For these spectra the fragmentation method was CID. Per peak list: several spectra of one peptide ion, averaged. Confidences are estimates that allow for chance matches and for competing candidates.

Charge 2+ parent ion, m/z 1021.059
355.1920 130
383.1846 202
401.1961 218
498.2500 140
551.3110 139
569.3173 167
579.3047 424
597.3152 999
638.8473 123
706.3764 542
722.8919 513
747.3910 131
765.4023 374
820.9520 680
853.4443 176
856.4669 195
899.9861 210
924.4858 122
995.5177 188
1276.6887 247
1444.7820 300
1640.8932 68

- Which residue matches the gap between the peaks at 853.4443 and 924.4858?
  Observed 71.0415, residue mass 71.0371, matched to alanine (A).

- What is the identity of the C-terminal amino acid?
  R = arginine.

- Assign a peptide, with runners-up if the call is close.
  * EISAPVPAPALAAFPLFSSR, 99%

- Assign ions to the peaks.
  706.3764: y6+; 853.4443: y7+; 924.4858: y8+; 995.5177: y9+; 1276.6887: y12+; 638.8473: y12++; 1444.7820: y14+; 722.8919: y14++; 1640.8932: y16+; 820.9520: y16++; 856.4669: y17++; 899.9861: y18++; 401.1961: b4+; 498.2500: b5+; 597.3152: b6+; 765.4023: b8+; 383.1846: b4-H2O+; 579.3047: b6-H2O+; 747.3910: b8-H2O+; 569.3173: a6+; 355.1920: int. SAPV